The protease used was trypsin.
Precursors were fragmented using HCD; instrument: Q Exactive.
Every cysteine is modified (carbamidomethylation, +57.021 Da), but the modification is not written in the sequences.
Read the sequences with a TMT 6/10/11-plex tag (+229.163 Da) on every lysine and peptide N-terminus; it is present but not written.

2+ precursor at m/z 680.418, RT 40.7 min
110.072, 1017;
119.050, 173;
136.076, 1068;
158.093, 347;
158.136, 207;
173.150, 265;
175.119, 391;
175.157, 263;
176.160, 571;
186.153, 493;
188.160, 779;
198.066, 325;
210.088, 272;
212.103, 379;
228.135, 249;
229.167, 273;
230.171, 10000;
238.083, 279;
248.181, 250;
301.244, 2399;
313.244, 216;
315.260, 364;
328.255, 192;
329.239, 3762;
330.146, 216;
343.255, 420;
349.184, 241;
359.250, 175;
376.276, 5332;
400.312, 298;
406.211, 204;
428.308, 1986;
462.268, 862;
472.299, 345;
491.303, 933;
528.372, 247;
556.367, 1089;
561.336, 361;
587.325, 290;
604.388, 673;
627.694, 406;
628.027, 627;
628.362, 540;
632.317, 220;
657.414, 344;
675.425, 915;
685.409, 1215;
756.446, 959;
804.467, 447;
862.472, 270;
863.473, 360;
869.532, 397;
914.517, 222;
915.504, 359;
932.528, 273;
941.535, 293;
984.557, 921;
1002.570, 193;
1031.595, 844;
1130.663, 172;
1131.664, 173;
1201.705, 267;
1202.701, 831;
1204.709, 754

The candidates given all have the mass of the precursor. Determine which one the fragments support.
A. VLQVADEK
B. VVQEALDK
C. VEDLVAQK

B: VVQEALDK.

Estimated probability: 99%
Explained peaks: 228.135 internal VQ, 230.171 intact tag, 301.244 a1, 329.239 b1, 359.250 y1-NH3, 376.276 y1, 400.312 a2, 428.308 b2, 491.303 y2, 528.372 a3, 556.367 b3, 604.388 y3, 657.414 y4-H2O, 675.425 y4, 685.409 b4, 756.446 b5, 804.467 y5, 869.532 b6, 914.517 y6-H2O, 915.504 y6-NH3, 932.528 y6, 984.557 b7, 1031.595 y7